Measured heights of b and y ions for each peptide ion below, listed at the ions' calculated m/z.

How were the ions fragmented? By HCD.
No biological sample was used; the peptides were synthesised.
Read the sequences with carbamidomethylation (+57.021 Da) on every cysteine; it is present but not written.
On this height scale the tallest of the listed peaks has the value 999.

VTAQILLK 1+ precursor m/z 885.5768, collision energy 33
147.113[150] [y1] 201.123[440] [b2] 260.197[160] [y2] 272.160[170] [b3]
373.281[430] [y3] 400.219[999] [b4] 486.365[330] [y4] 513.303[789] [b5]
614.424[110] [y5] 626.387[330] [b6] 685.461[270] [y6] 739.471[70] [b7]

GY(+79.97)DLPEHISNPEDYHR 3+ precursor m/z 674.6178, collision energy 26
175.119[40] [y1] 301.058[100] [b2] 312.178[20] [y2] 408.685[440] [y6²⁺]
416.085[709] [b3] 446.665[80] [b7²⁺] 465.707[30] [y7²⁺] 475.241[80] [y3]
503.208[40] [b8²⁺] 509.223[30] [y8²⁺] 529.169[90] [b4] 546.724[30] [b9²⁺]
565.765[50] [y9²⁺] 590.268[110] [y4] 603.745[50] [b10²⁺] 634.294[110] [y10²⁺]
698.816[40] [y11²⁺] 719.311[50] [y5] 747.342[999] [y12²⁺] 803.884[170] [y13²⁺]
816.363[440] [y6] 861.398[200] [y14²⁺] 892.324[40] [b7] 924.367[10] [b15²⁺]
930.406[60] [y7] 1005.408[40] [b8] 1017.438[140] [y8] 1092.440[10] [b9]
1130.522[50] [y9] 1206.483[100] [b10]

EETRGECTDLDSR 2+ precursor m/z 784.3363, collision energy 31
175.119[70] [y1] 262.151[999] [y2] 377.178[30] [y3] 490.262[180] [y4]
516.241[30] [b4] 655.294[270] [y11²⁺] 702.305[30] [b6] 719.815[40] [y12²⁺]
866.367[40] [y7] 1052.431[100] [y9] 1078.411[240] [b9] 1191.495[30] [b10]
1306.522[440] [b11]

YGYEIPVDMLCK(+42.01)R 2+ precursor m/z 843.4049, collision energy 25
221.092[20] [b2] 384.155[50] [b3] 505.255[20] [y3] 513.198[220] [b4]
530.768[60] [y8²⁺] 587.310[30] [y9²⁺] 618.339[20] [y4] 626.282[160] [b5]
749.380[30] [y5] 822.403[10] [b7] 864.407[40] [y6] 963.475[10] [y7]
1060.528[999] [y8] 1173.612[70] [y9] 1302.654[30] [y10]